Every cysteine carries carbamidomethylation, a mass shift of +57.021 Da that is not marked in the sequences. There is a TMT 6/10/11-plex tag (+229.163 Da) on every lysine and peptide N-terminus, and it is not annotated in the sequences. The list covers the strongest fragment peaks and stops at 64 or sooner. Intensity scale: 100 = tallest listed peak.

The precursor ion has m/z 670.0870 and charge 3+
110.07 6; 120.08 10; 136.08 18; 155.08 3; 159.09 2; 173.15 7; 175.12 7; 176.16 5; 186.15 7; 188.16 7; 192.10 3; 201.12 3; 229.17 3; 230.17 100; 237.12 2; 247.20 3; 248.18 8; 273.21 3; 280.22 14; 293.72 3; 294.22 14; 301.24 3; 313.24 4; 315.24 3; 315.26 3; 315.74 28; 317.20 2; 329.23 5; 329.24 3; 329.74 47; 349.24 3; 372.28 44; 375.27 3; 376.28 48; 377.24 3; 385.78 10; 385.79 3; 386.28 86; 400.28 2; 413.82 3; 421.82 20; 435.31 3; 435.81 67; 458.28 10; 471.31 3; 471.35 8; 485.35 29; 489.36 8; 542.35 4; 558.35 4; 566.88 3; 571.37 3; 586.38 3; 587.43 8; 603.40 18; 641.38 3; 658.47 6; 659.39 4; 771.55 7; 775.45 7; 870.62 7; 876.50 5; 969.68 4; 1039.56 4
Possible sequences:
1) KAIVVYTGDNLK: very strong
Matched intensity: 65% | Bonds covered: 10 of 11 | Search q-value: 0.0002 | Observed mass: 2007.239 Da | Residues whose order the peaks leave open: G8-D9
Annotated peaks: 136.08 -> imm(Y), 230.17 -> tag ion, 294.22 -> b1^2, 329.74 -> b2^2, 376.28 -> y1, 386.28 -> b3^2, 435.81 -> b4^2, 471.35 -> y2-18, 485.35 -> b5^2, 489.36 -> y2, 566.88 -> b6^2, 586.38 -> y3-17, 587.43 -> b1, 603.40 -> y3, 658.47 -> b2, 771.55 -> b3, 775.45 -> y5, 870.62 -> b4, 876.50 -> y6, 969.68 -> b5, 1039.56 -> y7

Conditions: Taxonomy: Emiliania huxleyi. Proteins were cut into peptides with trypsin. The measurements used Q Exactive HF as the mass spectrometer and HCD for fragmentation.